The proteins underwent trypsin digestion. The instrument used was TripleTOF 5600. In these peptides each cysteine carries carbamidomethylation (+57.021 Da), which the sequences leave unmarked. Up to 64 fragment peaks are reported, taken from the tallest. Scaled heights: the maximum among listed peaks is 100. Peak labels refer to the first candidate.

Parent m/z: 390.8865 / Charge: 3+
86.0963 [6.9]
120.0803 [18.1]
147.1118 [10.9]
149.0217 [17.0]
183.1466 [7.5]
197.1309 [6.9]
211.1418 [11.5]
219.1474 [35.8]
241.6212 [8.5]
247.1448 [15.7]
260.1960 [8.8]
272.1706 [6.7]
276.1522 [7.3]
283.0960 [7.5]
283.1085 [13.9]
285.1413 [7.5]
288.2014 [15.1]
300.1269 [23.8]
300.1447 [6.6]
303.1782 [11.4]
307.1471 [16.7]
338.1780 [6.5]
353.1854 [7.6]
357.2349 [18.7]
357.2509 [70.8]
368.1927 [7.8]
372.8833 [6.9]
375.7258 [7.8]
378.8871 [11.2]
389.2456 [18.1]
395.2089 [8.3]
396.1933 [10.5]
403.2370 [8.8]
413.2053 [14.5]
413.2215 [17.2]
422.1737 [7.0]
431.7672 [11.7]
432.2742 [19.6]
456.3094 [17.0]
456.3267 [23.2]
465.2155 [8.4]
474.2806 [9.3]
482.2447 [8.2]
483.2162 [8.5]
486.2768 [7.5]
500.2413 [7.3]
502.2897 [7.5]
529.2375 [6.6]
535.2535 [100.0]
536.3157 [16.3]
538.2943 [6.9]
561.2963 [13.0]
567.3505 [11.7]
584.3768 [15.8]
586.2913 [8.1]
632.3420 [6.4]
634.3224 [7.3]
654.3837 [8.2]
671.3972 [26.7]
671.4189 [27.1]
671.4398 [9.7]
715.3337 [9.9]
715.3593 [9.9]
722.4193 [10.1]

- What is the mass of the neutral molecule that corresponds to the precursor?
  (m/z − 1.00728) × 3 = 1169.638 Da.

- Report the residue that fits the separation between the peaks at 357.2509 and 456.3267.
  They sit 99.0758 apart, and that matches valine (V) (residue mass 99.0684).

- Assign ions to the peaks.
  y1 +K 147.1118
y2 +L 260.1960
y3 +P 357.2509
y4 +V 456.3267
y5 +Q 584.3768
y6 +S 671.4189
b3 +QGN 300.1269
b4 +L 413.2215
b5 +S 500.2413
b7 +SQ 715.3337
y5-NH3 567.3505
y6-NH3 654.3837
b3-NH3 283.1085
b4-H2O 395.2089
b4-NH3 396.1933
b5-H2O 482.2447
b5-NH3 483.2162
immonium L/I 86.0963

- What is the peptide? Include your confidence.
  1) QGNLSSQVPLK (0.99)

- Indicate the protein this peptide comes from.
  DNA-dependent protein kinase catalytic subunit (PRKDC, P78527), residues 3148 to 3158.

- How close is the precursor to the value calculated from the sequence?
  m/z calculated: 390.8874. Resulting error: -2.4 ppm.

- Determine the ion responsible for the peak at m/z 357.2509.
  m/z 357.2509 is y3: the last 3 residues (PLK), charge 1+.